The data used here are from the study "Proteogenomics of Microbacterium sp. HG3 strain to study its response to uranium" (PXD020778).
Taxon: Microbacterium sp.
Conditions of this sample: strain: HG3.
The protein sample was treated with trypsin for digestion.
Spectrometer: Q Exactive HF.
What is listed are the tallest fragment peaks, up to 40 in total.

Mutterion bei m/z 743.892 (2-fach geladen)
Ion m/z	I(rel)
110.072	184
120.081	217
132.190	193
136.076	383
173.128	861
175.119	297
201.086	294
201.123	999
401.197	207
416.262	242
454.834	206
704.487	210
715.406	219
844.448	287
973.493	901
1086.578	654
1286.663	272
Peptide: SLAELEEIADAVAR
How sure: very high
Calculated mass: 1485.7675 Da
Matched intensity: 79%
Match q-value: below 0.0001
Order taken from the database: S1-L2, A3-E4, I8-D10, A11-A13
Fragment matches:
ion	m/z
a2	173.128
y1	175.119
internal-AE	201.086
b2	201.123
b4	401.197
y4	416.262
y7	715.406
y8	844.448
y9	973.493
y10	1086.578
y12	1286.663